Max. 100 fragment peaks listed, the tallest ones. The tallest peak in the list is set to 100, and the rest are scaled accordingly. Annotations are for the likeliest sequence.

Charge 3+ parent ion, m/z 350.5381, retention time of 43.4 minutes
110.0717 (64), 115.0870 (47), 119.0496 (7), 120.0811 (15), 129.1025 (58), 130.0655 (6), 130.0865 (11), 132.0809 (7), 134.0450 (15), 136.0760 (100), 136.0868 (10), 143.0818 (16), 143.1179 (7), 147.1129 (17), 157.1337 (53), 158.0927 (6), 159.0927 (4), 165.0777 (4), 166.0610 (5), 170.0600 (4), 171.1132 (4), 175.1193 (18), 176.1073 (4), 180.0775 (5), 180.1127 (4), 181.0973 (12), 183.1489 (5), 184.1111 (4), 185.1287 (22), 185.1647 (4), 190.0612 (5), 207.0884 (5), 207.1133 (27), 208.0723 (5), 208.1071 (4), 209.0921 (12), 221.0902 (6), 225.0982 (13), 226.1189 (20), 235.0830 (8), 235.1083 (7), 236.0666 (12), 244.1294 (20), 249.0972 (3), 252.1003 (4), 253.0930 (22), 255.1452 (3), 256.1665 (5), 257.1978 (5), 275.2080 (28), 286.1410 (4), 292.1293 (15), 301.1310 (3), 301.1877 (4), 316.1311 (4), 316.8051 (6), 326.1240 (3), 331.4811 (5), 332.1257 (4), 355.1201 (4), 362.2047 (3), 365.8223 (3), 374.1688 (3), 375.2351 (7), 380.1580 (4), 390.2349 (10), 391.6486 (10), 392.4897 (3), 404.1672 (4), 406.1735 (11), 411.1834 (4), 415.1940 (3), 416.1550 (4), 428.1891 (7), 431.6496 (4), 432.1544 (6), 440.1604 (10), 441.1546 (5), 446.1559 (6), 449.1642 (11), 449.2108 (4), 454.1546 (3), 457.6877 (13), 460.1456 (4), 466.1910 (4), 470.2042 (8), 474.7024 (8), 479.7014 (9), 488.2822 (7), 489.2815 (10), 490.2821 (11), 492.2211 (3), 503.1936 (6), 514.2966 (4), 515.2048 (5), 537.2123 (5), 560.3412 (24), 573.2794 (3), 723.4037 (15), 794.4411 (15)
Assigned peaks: 115.0870 -> a2 | 129.1025 -> y1-H2O | 130.0865 -> y1-NH3 | 136.0760 -> imm. Y | 143.0818 -> b2 | 147.1129 -> y1 | 256.1665 -> b3 | 257.1978 -> y2-H2O | 275.2080 -> y2 | 286.1410 -> internal GLD | 292.1293 -> internal AYG | 362.2047 -> y6^2 | 390.2349 -> y3 | 560.3412 -> y5 | 723.4037 -> y6 | 794.4411 -> y7
Call: AAIAYGLDKK
Confidence in the match: 99%
PTMs: none
Calculated monoisotopic mass: 1048.5917 Da
Explained intensity: 34%
Cleavages seen: 7 of 9
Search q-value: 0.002
Order not fixed by the main ion series: G6-L7

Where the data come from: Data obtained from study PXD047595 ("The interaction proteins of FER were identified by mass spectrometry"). Origin (species): Arabidopsis thaliana. Immunoprecipitation-mass spectrometry was used to identify proteins interacting with the receptor-like kinase FERONIA in Arabidopsis, using FER-GFP transgenic plants. A control pull-down was compared with FER-GFP pull-downs at 0 h and 6 h. Experimental condition: genotype: FER-GFP transgenic; treatment: FER-GFP pull-down. Enzymatic digestion was performed using trypsin. Data were collected with HCD fragmentation on Q Exactive Plus.